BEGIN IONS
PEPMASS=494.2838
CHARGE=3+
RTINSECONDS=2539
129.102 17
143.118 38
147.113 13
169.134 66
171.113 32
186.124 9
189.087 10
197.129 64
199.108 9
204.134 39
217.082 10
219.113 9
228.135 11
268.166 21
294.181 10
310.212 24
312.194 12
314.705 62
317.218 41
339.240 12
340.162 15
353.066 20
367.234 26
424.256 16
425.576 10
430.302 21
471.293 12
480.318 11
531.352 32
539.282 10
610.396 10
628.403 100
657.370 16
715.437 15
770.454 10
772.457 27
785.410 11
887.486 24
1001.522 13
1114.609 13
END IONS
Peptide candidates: {"VAPVINN(deam)GSPTILGK": "95%"}
Chemical formula: C66H113N17O21
Precursor mass error: -0.1 ppm
Explained intensity: 87%
Backbone bonds with an ion: 13 of 14
Taxon: Homo sapiens
Residues whose order the peaks leave open: V1-A2
Peak identities:
129.102: y1-18
143.118: a2
147.113: y1
169.134: internal PV-28
171.113: b2
186.124: y2-18
197.129: internal PV
199.108: internal PT
204.134: y2
228.135: internal IN
268.166: b3
294.181: internal PTI-18
310.212: internal PVI
312.194: internal PTI
314.705: y6^2
317.218: y3
339.240: a4
367.234: b4
424.256: internal PVIN
430.302: y4
480.318: b5
531.352: y5
539.282: internal PVINN(deam)
610.396: y6-18
628.403: y6
715.437: y7
772.457: y8
887.486: y9
1001.522: y10
1114.609: y11

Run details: The sample is from Homo sapiens. The sample was digested using trypsin. Spectra were acquired by HCD fragmentation.